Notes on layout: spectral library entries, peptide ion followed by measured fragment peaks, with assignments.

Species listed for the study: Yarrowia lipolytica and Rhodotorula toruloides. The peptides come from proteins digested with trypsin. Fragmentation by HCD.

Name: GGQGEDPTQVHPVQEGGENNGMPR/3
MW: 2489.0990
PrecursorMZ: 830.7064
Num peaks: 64
115.049 5 b2
124.941 2
132.075 4
178.311 1
186.086 3 internal GQ
215.112 2 a3
243.108 7 b3
272.170 3 y2
283.104 2 b4-NH3
298.102 2
300.129 6 b4
327.167 2 internal PTQ
355.125 2
366.141 2
384.151 2
394.134 3
411.160 3 b5-H2O
412.145 5 b5-NH3
426.234 2 internal PTQV
429.170 3 b5
430.155 2 internal QGED
509.159 2
526.188 3 b6-H2O
527.173 2 b6-NH3
535.297 2
541.260 1
544.198 3 b6
563.292 6 internal PTQVH
649.640 2
678.320 3
688.318 4 y6
692.817 7 y13++
727.322 2
752.339 6 y14-H2O++
761.346 10 y14++
786.687 7
792.693 2 y22+++
810.882 5 y15++
819.028 2
824.702 11 precursor-H2O+++
864.385 4
865.900 3 y16-H2O++
874.386 2 y8
874.909 4 y16++
916.421 2 y17-H2O++
925.434 6 y17++
931.403 8 y9
964.952 6 y18-H2O++
973.959 100 y18++
1022.464 3 y19-H2O++
1031.472 46 y19++
1060.447 7 y10
1086.990 4 y20-H2O++
1095.994 14 y20++
1106.487 2 b11
1115.501 3 y21-H2O++
1115.988 3 y21-NH3++
1124.504 62 y21++
1180.020 2 y22-NH3++
1188.512 7 y11
1287.575 3 y12
1367.584 2
1384.625 36 y13
1521.683 9 y14
Probability: 99%